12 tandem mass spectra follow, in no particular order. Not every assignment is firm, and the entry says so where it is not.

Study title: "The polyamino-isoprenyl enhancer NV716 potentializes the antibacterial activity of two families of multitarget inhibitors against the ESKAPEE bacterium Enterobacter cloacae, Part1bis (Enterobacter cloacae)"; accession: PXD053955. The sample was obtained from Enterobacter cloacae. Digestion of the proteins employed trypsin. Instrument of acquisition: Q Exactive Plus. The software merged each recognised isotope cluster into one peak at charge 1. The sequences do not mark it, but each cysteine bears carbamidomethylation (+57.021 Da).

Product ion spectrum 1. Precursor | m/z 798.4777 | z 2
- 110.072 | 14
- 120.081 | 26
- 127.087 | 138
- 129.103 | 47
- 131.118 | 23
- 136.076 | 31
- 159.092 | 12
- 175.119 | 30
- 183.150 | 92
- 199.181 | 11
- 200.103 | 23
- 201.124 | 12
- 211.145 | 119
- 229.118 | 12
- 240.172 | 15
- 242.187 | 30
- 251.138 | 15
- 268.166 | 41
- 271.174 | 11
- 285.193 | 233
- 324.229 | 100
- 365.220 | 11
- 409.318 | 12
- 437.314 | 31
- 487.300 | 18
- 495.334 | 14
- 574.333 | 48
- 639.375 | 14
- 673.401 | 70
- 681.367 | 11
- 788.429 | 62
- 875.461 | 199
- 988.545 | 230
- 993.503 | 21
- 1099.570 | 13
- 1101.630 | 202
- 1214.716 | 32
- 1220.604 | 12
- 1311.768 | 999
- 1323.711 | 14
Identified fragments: 175.119: y1 | 487.300: y5 | 574.333: y6 | 673.401: y7 | 788.429: y8 | 875.461: y9 | 988.545: y10 | 1101.630: y11 | 1214.716: y12 | 1311.768: y13 | 285.193: b2 | 495.334: b4 | 268.166: b2-NH3 | 365.220: b3-NH3 | 183.150: internal PI-CO | 201.124: internal LS | 211.145: internal PI | 324.229: internal PII | 437.314: internal PIIL | 639.375: internal PIILSD
Ranked matches:
1. LK(carb)PIILSDVSGALAR (confidence 85%)
2. (carb)-LKPIILSDVSGALAR (confidence 5%)
Positional isomers that this scan does not fully resolve.
Cleavages seen: 10 of 14; Protein's organism: Enterobacter cloacae

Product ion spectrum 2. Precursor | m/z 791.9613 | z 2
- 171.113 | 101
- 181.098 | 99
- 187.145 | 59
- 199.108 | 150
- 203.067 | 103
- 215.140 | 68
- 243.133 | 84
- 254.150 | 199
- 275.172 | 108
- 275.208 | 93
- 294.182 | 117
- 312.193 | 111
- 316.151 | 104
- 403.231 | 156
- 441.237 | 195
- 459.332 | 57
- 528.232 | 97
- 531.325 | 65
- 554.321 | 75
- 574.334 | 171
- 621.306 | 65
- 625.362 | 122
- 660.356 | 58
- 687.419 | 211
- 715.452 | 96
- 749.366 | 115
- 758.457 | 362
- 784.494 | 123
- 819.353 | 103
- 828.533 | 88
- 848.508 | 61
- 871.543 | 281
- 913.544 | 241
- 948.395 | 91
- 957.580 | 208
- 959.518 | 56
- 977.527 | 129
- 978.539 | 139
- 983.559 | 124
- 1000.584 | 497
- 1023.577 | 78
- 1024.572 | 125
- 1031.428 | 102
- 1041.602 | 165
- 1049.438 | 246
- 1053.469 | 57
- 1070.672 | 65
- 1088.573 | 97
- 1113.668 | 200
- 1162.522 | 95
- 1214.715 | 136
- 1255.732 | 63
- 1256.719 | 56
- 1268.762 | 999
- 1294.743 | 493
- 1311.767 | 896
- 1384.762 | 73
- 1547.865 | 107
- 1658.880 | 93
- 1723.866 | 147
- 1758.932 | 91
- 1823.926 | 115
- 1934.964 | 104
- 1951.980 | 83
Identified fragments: 275.172: y3 | 403.231: y4 | 574.334: y5 | 687.419: y6 | 758.457: y7 | 871.543: y8 | 1000.584: y9 | 1113.668: y10 | 1214.715: y11 | 1311.767: y12 | 983.559: y9-NH3 | 1294.743: y12-NH3 | 254.150: b3-H2O | 294.182: internal LPT-H2O | 312.193: internal LPT | 441.237: internal PTIE | 554.321: internal PTIEL | 625.362: internal PTIELA
Ranked matches:
1. ASLPTIELALK(carb)QGAK (confidence 90%)
Cleavages seen: 10 of 14; Protein's organism: Enterobacter cloacae

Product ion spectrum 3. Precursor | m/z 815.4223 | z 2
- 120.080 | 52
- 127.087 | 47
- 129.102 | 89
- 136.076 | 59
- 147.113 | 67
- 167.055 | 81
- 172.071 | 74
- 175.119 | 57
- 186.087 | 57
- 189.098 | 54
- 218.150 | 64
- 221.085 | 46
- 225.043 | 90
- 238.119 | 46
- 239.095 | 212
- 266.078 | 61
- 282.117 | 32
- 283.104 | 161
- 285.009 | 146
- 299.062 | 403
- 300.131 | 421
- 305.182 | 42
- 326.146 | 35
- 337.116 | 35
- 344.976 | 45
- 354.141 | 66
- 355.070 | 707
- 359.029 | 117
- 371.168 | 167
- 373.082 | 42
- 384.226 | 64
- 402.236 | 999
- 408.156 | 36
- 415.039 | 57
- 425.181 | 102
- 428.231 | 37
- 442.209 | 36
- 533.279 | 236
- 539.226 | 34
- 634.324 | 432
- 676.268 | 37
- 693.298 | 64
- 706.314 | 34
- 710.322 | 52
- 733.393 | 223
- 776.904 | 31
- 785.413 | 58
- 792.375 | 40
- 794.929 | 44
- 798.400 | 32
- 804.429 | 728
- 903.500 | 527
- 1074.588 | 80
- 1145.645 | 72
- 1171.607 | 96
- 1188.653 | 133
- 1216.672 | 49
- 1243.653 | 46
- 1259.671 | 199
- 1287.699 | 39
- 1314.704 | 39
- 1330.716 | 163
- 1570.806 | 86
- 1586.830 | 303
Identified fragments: 147.113: y1 | 218.150: y2 | 305.182: y3 | 402.236: y4 | 533.279: y5 | 634.324: y6 | 733.393: y7 | 804.429: y8 | 903.500: y9 | 1188.653: y11 | 1259.671: y12 | 1330.716: y13 | 172.071: b2 | 300.131: b3 | 371.168: b4 | 442.209: b5 | 129.102: y1-H2O | 384.226: y4-H2O | 1171.607: y11-NH3 | 282.117: b3-H2O | 283.104: b3-NH3 | 354.141: b4-NH3 | 425.181: b5-NH3 | 539.226: b6-NH3 | 710.322: b7-NH3 | 186.087: internal GQ
Ranked matches:
1. NGQAANK(carb)VAVTMPSAK (confidence 90%)
Cleavages seen: 13 of 15; Protein's organism: Enterobacter cloacae

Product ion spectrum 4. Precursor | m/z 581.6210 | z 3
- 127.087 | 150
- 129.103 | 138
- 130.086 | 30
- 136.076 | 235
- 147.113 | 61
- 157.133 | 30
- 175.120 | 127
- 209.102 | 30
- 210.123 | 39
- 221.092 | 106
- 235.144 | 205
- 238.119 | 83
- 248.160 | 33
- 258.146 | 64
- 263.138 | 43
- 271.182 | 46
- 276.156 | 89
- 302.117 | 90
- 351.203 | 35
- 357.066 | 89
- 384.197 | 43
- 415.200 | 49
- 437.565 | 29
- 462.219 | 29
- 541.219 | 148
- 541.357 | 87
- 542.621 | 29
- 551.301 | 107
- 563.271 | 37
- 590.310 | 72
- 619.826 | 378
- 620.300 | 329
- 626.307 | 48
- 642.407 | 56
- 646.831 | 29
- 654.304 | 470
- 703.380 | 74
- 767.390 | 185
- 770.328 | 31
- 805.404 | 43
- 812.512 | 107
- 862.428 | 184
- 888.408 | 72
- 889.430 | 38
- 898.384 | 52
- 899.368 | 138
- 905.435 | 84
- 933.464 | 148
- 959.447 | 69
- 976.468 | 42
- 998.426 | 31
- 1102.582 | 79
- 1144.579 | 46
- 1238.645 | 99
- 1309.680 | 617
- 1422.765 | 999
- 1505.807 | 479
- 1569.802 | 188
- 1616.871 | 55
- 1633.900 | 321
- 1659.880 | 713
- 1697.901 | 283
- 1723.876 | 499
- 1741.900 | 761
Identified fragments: 147.113: y1 | 276.156: y2 | 462.219: y4 | 563.271: y5 | 905.435: y9 | 976.468: y10 | 541.219: b6 | 654.304: b7 | 767.390: b8 | 384.197: b8++ | 129.103: y1-H2O | 130.086: y1-NH3 | 258.146: y2-H2O | 888.408: y9-NH3 | 959.447: y10-NH3 | 590.310: b7-CH4SO | 626.307: a7
Ranked matches:
1. M(ox)GHAGAIIAGGK(carb)GTADEK (confidence 80%)
2. anything else (confidence 20%)

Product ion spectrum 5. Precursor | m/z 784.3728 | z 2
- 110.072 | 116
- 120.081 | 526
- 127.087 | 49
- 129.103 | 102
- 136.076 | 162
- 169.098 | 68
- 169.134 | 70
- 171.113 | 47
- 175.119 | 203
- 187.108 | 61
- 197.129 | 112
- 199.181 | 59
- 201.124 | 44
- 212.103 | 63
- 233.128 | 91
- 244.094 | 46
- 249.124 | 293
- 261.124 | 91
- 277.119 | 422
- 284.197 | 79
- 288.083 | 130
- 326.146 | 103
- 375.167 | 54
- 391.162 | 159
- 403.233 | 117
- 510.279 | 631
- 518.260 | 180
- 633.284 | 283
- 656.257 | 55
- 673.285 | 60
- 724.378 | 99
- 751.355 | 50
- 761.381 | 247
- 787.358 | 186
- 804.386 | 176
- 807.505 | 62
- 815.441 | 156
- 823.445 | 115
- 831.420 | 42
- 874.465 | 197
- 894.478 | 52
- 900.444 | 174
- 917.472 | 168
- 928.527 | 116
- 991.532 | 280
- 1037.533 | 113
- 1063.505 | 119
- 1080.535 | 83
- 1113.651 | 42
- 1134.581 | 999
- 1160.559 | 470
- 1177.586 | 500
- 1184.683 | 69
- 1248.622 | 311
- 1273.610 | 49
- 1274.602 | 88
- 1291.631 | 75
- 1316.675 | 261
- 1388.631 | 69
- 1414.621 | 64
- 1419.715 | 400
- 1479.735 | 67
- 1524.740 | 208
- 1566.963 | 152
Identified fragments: 175.119: y1 | 403.233: y3 | 518.260: y4 | 633.284: y5 | 804.386: y6 | 917.472: y7 | 1080.535: y8 | 1177.586: y9 | 1291.631: y10 | 277.119: b2 | 391.162: b3 | 787.358: y6-NH3 | 900.444: y7-NH3 | 1063.505: y8-NH3 | 1160.559: y9-NH3 | 1273.610: y10-H2O | 1274.602: y10-NH3 | 249.124: a2 | 212.103: internal NP | 233.128: internal PY-CO | 244.094: internal EN | 261.124: internal PY | 375.167: internal NPY | 120.081: imm(F) | 136.076: imm(Y)
Ranked matches:
1. FENPYLK(carb)DDVER (confidence 90%)
Cleavages seen: 9 of 11

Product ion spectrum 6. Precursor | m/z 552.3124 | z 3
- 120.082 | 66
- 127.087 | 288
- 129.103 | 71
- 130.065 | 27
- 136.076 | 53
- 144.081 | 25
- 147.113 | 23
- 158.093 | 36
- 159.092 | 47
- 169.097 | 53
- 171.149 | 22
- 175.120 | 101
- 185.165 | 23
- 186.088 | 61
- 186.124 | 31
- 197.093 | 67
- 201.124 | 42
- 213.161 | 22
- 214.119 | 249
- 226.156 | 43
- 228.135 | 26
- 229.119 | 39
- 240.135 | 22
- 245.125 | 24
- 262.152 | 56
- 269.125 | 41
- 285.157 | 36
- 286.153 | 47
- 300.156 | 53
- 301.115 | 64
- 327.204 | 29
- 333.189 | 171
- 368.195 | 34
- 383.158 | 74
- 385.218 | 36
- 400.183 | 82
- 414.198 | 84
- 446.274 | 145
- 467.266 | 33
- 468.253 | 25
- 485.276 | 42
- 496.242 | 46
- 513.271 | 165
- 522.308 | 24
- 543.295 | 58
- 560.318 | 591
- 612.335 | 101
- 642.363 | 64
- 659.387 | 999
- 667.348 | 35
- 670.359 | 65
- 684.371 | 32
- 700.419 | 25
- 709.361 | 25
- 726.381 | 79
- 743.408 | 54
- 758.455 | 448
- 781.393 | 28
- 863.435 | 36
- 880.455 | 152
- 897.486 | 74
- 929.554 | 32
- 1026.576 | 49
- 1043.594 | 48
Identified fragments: 175.120: y1 | 262.152: y2 | 333.189: y3 | 446.274: y4 | 560.318: y5 | 659.387: y6 | 758.455: y7 | 929.554: y8 | 1043.594: y9 | 522.308: y9++ | 214.119: b2 | 285.157: b3 | 400.183: b4 | 513.271: b5 | 612.335: b6 | 726.381: b7 | 897.486: b8 | 158.093: y1-NH3 | 245.125: y2-NH3 | 543.295: y5-NH3 | 642.363: y6-NH3 | 1026.576: y9-NH3 | 197.093: b2-NH3 | 383.158: b4-NH3 | 496.242: b5-NH3 | 709.361: b7-NH3 | 880.455: b8-NH3 | 186.124: a2 | 485.276: a5 | 185.165: internal IV-CO | 186.088: internal NA | 201.124: internal DI-CO | 213.161: internal IV | 228.135: internal NL | 229.119: internal DI | 286.153: internal NK(carb) | 300.156: internal ADI | 301.115: internal NAD | 327.204: internal IVN | 414.198: internal NADI
Ranked matches:
1. VNADIVNK(carb)VVNLASR (confidence 90%)
Cleavages seen: 13 of 14

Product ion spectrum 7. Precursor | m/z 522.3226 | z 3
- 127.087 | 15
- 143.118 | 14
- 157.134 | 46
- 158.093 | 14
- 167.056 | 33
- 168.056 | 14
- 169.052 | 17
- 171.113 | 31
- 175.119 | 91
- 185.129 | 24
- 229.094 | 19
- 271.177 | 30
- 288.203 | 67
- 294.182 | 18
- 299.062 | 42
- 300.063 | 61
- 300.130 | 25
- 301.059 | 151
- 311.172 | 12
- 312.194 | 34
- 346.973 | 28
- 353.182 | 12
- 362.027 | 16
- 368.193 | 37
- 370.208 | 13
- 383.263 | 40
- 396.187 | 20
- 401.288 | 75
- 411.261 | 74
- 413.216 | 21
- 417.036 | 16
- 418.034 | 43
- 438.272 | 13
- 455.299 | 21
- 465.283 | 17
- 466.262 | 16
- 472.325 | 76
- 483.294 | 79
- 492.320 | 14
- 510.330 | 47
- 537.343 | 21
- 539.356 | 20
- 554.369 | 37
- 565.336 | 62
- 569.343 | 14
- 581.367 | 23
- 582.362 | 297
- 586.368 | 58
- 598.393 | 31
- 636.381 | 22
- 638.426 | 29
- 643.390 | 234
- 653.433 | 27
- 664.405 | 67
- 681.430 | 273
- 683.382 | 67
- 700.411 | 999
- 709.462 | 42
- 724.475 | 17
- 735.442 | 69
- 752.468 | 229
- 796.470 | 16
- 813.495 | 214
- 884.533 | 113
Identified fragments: 175.119: y1 | 288.203: y2 | 401.288: y3 | 472.325: y4 | 586.368: y5 | 643.390: y6 | 700.411: y7 | 813.495: y8 | 884.533: y9 | 370.208: b3 | 483.294: b4 | 582.362: b5 | 681.430: b6 | 752.468: b7 | 158.093: y1-NH3 | 271.177: y2-NH3 | 455.299: y4-NH3 | 569.343: y5-NH3 | 683.382: y7-NH3 | 796.470: y8-NH3 | 353.182: b3-NH3 | 465.283: b4-H2O | 466.262: b4-NH3 | 565.336: b5-NH3 | 664.405: b6-NH3 | 735.442: b7-NH3 | 554.369: a5 | 653.433: a6 | 724.475: a7 | 143.118: internal VA-CO | 157.134: internal AL-CO | 171.113: internal VA | 185.129: internal AL | 229.094: internal GGN | 294.182: internal PTL-H2O | 300.130: internal GGNA | 312.194: internal PTL | 383.263: internal LVVA | 411.261: internal PTLV | 510.330: internal PTLVV | 581.367: internal PTLVVA
Ranked matches:
1. (carb)-KPTLVVALGGNALLR (confidence 85%)
2. anything else (confidence 15%)
Cleavages seen: 12 of 14; Protein's organism: Enterobacter cloacae

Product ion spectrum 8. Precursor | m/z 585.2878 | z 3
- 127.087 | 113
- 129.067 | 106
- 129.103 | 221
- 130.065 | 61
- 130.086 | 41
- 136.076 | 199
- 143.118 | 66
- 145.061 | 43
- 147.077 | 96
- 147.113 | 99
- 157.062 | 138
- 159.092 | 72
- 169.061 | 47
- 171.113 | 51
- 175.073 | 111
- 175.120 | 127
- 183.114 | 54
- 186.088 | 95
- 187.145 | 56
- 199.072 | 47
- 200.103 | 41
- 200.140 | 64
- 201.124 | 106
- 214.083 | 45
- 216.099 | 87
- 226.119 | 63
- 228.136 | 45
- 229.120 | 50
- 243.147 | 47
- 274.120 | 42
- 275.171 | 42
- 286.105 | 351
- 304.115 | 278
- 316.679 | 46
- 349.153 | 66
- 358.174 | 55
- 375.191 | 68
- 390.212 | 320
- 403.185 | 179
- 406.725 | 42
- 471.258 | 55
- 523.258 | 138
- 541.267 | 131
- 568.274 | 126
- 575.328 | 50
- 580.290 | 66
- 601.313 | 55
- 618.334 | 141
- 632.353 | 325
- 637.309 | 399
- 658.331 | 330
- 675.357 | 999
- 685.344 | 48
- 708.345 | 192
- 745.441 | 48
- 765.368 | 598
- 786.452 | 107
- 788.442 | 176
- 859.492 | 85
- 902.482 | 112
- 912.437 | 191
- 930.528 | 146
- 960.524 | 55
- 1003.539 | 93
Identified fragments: 175.120: y1 | 390.212: y4 | 618.334: y6 | 675.357: y7 | 788.442: y8 | 902.482: y9 | 1003.539: y10 | 175.073: b2 | 304.115: b3 | 403.185: b4 | 601.313: y6-NH3 | 658.331: y7-NH3 | 157.062: b2-H2O | 286.105: b3-H2O | 147.077: a2 | 375.191: a4 | 143.118: internal IG-CO | 171.113: internal IG | 186.088: internal GQ | 200.140: internal NI-CO | 201.124: internal EV-CO | 216.099: internal TN | 228.136: internal NI | 229.120: internal EV | 349.153: internal YGQ | 136.076: imm(Y)
Ranked matches:
1. SSEVYGQTNIGGK(carb)GGTR (confidence 90%)
Cleavages seen: 10 of 16; Protein's organism: Enterobacter cloacae

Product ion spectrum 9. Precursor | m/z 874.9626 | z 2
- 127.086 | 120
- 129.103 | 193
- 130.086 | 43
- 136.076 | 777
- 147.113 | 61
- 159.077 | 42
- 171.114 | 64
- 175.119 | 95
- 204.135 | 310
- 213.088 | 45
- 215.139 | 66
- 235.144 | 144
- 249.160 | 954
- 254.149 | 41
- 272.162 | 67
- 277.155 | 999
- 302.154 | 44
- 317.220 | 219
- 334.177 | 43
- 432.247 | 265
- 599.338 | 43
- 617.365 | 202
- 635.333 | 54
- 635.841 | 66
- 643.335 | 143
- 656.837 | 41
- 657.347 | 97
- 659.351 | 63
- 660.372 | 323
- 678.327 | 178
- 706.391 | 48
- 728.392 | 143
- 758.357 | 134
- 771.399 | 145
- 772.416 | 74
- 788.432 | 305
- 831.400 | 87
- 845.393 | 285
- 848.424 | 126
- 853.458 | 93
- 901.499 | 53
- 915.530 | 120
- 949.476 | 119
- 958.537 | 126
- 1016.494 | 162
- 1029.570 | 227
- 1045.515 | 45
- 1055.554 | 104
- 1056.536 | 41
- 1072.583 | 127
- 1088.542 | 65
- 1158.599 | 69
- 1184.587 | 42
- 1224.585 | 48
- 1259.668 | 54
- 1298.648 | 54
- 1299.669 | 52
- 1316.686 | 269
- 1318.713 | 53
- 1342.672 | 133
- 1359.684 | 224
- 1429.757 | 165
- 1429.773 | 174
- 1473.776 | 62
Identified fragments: 147.113: y1 | 204.135: y2 | 317.220: y3 | 432.247: y4 | 660.372: y6 | 788.432: y7 | 958.537: y9 | 1072.583: y10 | 1359.684: y13 | 277.155: b2 | 848.424: b8 | 659.351: b12++ | 129.103: y1-H2O | 130.086: y1-NH3 | 643.335: y6-NH3 | 771.399: y7-NH3 | 1055.554: y10-NH3 | 1184.587: y11-NH3 | 1342.672: y13-NH3 | 831.400: b8-NH3 | 1299.669: b12-H2O | 249.160: a2 | 159.077: internal GT | 171.114: internal LG | 254.149: internal LGT-H2O | 272.162: internal LGT | 136.076: imm(Y)
Ranked matches:
1. YLLGTENGIQGK(carb)DLGK (confidence 90%)
Cleavages seen: 11 of 15

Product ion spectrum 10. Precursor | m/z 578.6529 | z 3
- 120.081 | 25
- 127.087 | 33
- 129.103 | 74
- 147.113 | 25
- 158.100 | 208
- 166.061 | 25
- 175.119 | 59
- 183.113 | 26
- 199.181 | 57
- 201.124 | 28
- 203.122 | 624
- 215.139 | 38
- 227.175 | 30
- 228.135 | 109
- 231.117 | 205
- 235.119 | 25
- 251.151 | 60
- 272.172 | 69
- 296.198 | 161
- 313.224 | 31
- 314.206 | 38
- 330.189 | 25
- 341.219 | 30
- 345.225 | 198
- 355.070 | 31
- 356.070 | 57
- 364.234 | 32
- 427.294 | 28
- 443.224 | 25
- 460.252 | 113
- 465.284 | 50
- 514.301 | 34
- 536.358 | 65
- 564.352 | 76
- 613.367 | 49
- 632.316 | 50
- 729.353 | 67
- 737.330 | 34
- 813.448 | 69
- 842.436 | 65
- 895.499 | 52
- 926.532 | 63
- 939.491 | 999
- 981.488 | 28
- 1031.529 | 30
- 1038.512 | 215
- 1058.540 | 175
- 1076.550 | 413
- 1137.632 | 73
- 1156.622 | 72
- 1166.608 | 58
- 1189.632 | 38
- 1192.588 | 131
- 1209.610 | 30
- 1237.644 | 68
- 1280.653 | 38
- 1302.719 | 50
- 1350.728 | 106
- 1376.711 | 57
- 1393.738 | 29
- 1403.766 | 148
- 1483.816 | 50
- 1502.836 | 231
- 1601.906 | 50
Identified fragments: 147.113: y1 | 981.488: y8 | 1038.512: y9 | 1209.610: y10 | 1280.653: y11 | 1393.738: y12 | 228.135: b3 | 341.219: b4 | 129.103: y1-H2O | 1192.588: y10-NH3 | 632.316: y11-NH3++ | 1376.711: y12-NH3 | 1601.906: y14-H2O | 313.224: a4
Ranked matches:
1. GGLILAK(carb)GGDEELYKK (confidence 30%)
2. anything else (confidence 70%)

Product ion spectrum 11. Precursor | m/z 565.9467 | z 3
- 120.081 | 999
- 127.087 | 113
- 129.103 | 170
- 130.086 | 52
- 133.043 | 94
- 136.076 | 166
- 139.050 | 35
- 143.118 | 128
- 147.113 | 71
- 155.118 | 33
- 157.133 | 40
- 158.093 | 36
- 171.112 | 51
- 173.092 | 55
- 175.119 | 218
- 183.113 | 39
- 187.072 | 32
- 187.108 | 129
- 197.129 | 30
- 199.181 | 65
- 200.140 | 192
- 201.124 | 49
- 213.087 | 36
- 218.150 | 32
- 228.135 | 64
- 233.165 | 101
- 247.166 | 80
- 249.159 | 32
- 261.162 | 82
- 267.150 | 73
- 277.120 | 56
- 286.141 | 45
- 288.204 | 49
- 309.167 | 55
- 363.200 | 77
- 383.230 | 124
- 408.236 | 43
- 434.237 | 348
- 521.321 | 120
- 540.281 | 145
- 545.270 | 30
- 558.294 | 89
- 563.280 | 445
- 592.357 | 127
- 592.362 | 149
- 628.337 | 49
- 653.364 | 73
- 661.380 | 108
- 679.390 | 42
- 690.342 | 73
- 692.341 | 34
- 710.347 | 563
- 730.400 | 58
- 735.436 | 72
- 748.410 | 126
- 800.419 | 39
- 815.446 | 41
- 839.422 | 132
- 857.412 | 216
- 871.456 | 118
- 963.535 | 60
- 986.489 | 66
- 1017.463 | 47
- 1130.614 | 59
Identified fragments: 175.119: y1 | 363.200: y3 | 434.237: y4 | 563.280: y5 | 710.347: y6 | 857.412: y7 | 309.167: b2 | 408.236: b3 | 521.321: b4 | 261.162: b4++ | 592.357: b5 | 679.390: b6 | 839.422: b7 | 986.489: b8 | 158.093: y1-NH3 | 545.270: y5-H2O | 692.341: y6-H2O | 661.380: b6-H2O | 277.120: internal FE | 120.081: imm(F) | 133.043: imm(C(cam))
Ranked matches:
1. HK(carb)VIASCFFEASTR (confidence 85%)
2. anything else (confidence 15%)
Cleavages seen: 11 of 13

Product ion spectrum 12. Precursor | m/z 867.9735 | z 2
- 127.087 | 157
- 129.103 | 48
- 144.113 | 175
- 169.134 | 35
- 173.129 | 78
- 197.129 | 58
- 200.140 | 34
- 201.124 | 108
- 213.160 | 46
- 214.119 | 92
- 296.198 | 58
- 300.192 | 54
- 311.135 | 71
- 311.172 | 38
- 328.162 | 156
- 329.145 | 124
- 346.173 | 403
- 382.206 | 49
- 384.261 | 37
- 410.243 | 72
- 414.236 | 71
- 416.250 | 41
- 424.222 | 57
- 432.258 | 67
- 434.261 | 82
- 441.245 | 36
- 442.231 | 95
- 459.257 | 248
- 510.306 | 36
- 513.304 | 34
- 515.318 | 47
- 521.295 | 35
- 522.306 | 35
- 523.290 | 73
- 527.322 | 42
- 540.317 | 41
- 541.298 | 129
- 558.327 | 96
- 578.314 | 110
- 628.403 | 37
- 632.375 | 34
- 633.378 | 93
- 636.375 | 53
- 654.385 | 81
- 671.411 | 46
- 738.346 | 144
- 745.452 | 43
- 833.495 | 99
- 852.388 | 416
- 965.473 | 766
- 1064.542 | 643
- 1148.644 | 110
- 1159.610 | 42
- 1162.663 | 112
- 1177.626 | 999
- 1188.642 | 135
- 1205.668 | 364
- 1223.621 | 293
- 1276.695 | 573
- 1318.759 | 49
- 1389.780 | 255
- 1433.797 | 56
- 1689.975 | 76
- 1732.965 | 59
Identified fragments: 434.261: y4 | 521.295: y5 | 578.314: y6 | 738.346: y7 | 852.388: y8 | 965.473: y9 | 1064.542: y10 | 1177.626: y11 | 1276.695: y12 | 1389.780: y13 | 346.173: b3 | 459.257: b4 | 558.327: b5 | 671.411: b6 | 129.103: y1-H2O | 416.250: y4-H2O | 1159.610: y11-H2O | 328.162: b3-H2O | 329.145: b3-NH3 | 441.245: b4-H2O | 442.231: b4-NH3 | 540.317: b5-H2O | 541.298: b5-NH3 | 654.385: b6-NH3 | 173.129: internal SL-CO | 201.124: internal SL | 213.160: internal LV | 384.261: internal K(carb)LV
Ranked matches:
1. SSK(carb)LVLVLNCGSSSLK (confidence 90%)
Cleavages seen: 10 of 15; Protein's organism: Enterobacter cloacae